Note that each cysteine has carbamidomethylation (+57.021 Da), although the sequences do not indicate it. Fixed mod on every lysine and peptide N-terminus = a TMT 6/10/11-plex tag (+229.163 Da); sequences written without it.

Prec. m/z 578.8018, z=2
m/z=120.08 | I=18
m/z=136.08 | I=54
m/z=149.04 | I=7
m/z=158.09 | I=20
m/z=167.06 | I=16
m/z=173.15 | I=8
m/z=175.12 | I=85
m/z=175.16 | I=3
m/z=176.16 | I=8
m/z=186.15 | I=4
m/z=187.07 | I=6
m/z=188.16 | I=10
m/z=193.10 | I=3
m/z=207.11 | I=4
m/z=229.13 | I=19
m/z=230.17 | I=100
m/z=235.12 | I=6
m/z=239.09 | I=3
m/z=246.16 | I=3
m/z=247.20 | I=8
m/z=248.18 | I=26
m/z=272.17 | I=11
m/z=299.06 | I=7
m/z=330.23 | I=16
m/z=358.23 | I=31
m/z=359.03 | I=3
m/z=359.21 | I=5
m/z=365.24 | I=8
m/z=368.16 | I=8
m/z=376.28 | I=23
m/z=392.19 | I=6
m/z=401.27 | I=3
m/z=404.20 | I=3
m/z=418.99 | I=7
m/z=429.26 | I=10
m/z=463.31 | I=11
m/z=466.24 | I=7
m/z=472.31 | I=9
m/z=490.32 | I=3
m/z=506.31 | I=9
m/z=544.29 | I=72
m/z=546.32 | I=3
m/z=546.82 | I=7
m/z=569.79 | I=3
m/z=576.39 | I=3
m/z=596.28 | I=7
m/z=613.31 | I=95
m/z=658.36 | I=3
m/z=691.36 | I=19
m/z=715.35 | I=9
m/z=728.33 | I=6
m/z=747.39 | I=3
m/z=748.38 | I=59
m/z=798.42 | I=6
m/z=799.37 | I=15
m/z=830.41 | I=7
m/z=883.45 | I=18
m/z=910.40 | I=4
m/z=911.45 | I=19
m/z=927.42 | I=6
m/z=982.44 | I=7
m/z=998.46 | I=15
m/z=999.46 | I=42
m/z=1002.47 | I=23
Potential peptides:
#1 QADFGYAR | 99%
Modifications: only the fixed ones; Elemental formula: C49[13C]4H78N13[15N]O15; Monoisotopic mass: 1155.5876 Da; Backbone bonds with an ion: 7 of 7; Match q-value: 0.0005; Protein match: EGF domain-specific O-linked N-acetylglucosamine transferase (EOGT, Q5NDL2); Species: Homo sapiens; Measured neutral mass: 1155.589 Da; Stretches of unproven order: none
Annotated peaks: immonium F (120.08), immonium Y (136.08), y1-NH3 (158.09), y1 (175.12), internal-AD (187.07), y2-NH3 (229.13), intact tag (230.17), y2 (246.16), a1 (330.23), b1 (358.23), y3-NH3 (392.19), a2 (401.27), b2 (429.26), y4 (466.24), b3 (544.29), precursor-H2O^2+ (569.79), y5-NH3 (596.28), y5 (613.31), b4 (691.36), y6 (728.33), b5 (748.38), y7 (799.37), a6 (883.45), b6 (911.45)

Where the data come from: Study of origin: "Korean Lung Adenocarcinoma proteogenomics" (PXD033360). The sample derives from Homo sapiens. Recorded for this sample: material: lung tissue; clinical group: never-smoker lung adenocarcinoma without EGFR or ALK alteration; extract: tryptic peptides, high-pH reversed-phase fraction, global proteome; fraction: 7. Protease used: trypsin. These are HCD spectra acquired on Q Exactive.